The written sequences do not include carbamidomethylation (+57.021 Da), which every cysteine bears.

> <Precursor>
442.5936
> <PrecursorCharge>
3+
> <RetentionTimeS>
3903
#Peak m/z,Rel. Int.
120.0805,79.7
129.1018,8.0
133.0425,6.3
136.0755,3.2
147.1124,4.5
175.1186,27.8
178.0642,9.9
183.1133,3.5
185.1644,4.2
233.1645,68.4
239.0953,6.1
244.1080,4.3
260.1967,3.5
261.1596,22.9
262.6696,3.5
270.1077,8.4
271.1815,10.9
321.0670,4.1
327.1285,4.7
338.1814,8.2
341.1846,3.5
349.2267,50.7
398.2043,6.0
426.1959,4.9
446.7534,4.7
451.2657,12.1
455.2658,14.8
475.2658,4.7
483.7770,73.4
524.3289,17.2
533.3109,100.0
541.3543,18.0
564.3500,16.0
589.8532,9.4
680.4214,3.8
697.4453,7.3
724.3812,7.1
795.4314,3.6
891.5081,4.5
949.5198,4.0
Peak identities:
120.0805	F immonium
175.1186	y1
233.1645	a2
261.1596	b2
262.6696	y4-NH3²⁺
270.1077	internal-GPD
271.1815	y4²⁺
327.1285	internal-GPDG
349.2267	y6²⁺
446.7534	y8-NH3²⁺
455.2658	y8²⁺
475.2658	y9-NH3²⁺
483.7770	y9²⁺
524.3289	y4-NH3
533.3109	y10²⁺
541.3543	y4
589.8532	y11²⁺
680.4214	y6-NH3
697.4453	y6
891.5081	y8-H2O
949.5198	y9-NH3
Assignment: FLVGPDGVPLRR
Est. probability: 99%
Formula: C61H100N18O15; Theoretical neutral mass: 1324.7616 Da; Precursor error: -1.9 ppm; Cleavages seen: 7 of 11; Taxon: Homo sapiens; Neutral mass: 1324.759 Da

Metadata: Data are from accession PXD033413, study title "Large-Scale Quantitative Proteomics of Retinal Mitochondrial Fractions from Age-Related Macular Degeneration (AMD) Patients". The sample derives from Homo sapiens. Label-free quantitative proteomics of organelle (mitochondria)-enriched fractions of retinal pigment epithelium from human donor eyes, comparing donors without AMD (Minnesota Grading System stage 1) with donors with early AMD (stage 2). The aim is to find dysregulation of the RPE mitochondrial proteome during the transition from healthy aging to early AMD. Sample details: material: retinal pigment epithelium, organelle-enriched fraction; clinical group: no AMD (Minnesota Grading System stage 1). The peptides result from digestion with trypsin. Acquired on Orbitrap Fusion Lumos.